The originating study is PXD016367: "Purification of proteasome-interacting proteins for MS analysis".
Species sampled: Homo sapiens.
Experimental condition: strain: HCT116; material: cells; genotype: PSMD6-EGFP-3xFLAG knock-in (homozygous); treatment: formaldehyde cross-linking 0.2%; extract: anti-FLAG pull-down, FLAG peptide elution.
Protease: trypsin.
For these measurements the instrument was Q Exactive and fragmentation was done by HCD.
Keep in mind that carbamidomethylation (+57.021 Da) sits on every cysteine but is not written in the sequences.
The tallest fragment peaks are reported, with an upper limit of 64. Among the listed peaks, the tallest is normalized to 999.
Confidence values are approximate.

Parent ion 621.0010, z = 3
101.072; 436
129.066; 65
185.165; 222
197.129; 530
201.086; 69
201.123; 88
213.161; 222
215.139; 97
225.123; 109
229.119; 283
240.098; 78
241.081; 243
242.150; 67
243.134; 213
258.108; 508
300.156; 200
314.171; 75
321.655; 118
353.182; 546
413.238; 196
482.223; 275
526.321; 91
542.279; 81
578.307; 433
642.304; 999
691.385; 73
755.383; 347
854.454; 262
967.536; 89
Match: [-17.0265]-QIQELVEAIVLPM[+15.9949]NHK
Posterior probability: 0.90
PTMs: cyclisation to pyroglutamate on the N-terminus and oxidation on M13 | Formula: C83H137N21O25S | Calculated monoisotopic mass: 1859.9815 Da | Intensity explained: 93% | Protein: 26S proteasome regulatory subunit 6A (PSMC3, P17980) | Protein positions: 194-209 | Organism: Homo sapiens | Order not fixed by the main ion series: Q1-I2, L5-A8, P12-K16
Fragment assignments: 101.07 [Q immonium]; 185.17 [internal LV-CO]; 197.13 [a2]; 201.09 [internal EA]; 201.12 [internal VE-CO]; 213.16 [internal LV]; 215.14 [internal EL-CO]; 225.12 [b2]; 229.12 [internal VE]; 240.10 [internal QE-H2O]; 242.15 [internal IQ]; 243.13 [internal EL]; 258.11 [internal QE]; 300.16 [internal VEA]; 314.17 [internal EAI]; 321.66 [y5^2]; 353.18 [b3]; 413.24 [internal LVEA]; 482.22 [b4]; 578.31 [y5-CH4SO]; 642.30 [y5]; 691.39 [y6-CH4SO]; 755.38 [y6]; 854.45 [y7]; 967.54 [y8]